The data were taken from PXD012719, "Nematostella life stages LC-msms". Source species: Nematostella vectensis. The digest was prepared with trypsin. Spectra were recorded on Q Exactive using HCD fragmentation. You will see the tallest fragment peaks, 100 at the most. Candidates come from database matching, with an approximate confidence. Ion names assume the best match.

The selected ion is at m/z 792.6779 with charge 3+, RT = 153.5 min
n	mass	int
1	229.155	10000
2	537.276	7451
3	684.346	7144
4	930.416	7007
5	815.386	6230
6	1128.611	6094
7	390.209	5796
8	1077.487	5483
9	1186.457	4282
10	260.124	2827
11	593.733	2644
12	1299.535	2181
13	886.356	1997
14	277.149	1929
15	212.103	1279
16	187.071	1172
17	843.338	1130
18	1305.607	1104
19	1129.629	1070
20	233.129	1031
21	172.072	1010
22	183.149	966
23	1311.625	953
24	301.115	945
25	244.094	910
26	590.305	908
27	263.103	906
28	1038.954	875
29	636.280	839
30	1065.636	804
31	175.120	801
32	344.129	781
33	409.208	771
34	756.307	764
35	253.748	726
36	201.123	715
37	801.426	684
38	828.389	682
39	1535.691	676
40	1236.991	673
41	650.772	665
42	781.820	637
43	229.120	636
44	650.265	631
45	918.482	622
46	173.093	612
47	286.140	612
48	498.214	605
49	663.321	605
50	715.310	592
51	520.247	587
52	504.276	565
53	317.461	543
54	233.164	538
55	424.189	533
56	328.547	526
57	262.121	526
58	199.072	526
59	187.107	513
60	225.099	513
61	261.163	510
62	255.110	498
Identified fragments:
- y1 +R, 175.120
- y4 +GTG, 390.209
- y5 +F, 537.276
- y6 +F, 684.346
- y7 +M, 815.386
- y8 +D, 930.416
- y9 +F, 1077.487
- y11 +DI, 1305.607
- b3 +GGG, 172.072
- b4 +E, 301.115
- b9, 756.307
- b10 +S, 843.338
- b13 +PMD, 1186.457
- b13++, 593.733
- b14 +I, 1299.535
- b14++, 650.265
- y5-NH3, 520.247
- internal GE, 187.071
- internal DI-CO, 201.123
- internal HS, 225.099
- internal DI, 229.120
- internal GGE, 244.094
- internal GGF, 262.121
- internal FD, 263.103
- internal PMD, 344.129
- b14++ isotope, 650.772
Best match: GGGEGGGFHSPMDIFDMFFGTGR
Reliability: 99%
Formula: C105H146N28O32S2; Monoisotopic mass: 2375.0099 Da; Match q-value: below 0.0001; Source protein: DnaJ homolog subfamily A member 1 (NEMVEDRAFT_v1g241689, A7RZ26); Residues: 74-96; Protein's organism: Nematostella vectensis; Neutral mass: 2375.012 Da; Order not shown by the fragments: G5-H9, P11-M12, G20-G22